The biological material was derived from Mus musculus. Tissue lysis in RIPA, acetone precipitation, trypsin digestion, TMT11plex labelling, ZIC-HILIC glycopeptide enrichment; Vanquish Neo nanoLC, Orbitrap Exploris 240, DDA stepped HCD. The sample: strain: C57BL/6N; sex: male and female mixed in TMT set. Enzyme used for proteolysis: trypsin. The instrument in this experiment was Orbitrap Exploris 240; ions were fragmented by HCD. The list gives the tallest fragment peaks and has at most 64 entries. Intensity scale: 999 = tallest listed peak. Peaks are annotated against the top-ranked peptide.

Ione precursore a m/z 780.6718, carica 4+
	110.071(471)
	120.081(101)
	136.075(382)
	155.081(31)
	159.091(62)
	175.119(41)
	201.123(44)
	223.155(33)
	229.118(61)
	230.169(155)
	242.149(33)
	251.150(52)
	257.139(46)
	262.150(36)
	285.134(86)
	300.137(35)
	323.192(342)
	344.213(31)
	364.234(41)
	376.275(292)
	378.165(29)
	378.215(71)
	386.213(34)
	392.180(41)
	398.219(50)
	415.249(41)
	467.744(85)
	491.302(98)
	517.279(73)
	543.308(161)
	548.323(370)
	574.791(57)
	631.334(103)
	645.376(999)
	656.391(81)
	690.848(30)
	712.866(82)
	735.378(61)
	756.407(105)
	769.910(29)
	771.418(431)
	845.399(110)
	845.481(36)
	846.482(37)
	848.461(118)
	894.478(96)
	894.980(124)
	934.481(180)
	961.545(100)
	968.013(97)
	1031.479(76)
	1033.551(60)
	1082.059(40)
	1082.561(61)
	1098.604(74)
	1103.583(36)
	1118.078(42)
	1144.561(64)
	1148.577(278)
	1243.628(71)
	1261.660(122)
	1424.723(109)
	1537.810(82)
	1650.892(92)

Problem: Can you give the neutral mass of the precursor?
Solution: 3118.658 Da, which is the difference m/z − 1.00728 multiplied by 4.

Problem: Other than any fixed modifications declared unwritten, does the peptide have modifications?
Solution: Affirmative: a TMT 6/10/11-plex tag on the N-terminus and a TMT 6/10/11-plex tag on K23.

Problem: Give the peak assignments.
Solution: Imm-H (110.071), Imm-F (120.081), Imm-Y (136.075), int. PG (155.081), int. LD-CO (201.123), int. IH-CO (223.155), int. LD (229.118), tag ion (230.169), int. QL (242.149), int. IH (251.150), int. HF-CO (257.139), int. HF (285.134), int. PMA (300.137), y4(2+) (323.192), b1 (344.213), int. IIH (364.234), y1 (376.275), int. DYV (378.165), y5-H2O(2+) (378.215), int. LDY (392.180), b2-NH3 (398.219), b2 (415.249), y2 (491.302), b3 (543.308), y3 (548.323), y4 (645.376), b4 (656.391), y5-NH3 (756.407), b5 (771.418), b13(2+) (894.478), b13(2+) M+1 (894.980), b6 (934.481), b14(2+) (968.013), b7 (1033.551), b16(2+) (1082.059), b16(2+) M+1 (1082.561), b8 (1148.577), b9 (1261.660), b10 (1424.723), b11 (1537.810), b12 (1650.892)

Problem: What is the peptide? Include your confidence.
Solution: [TMT6plex]-NAQLDYVDLYIIHFPMALQPGDK[TMT6plex] (99%)

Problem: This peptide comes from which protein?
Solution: 3-alpha-hydroxysteroid dehydrogenase type 1 (Akr1c14, Q91WT7), residues 105 to 127.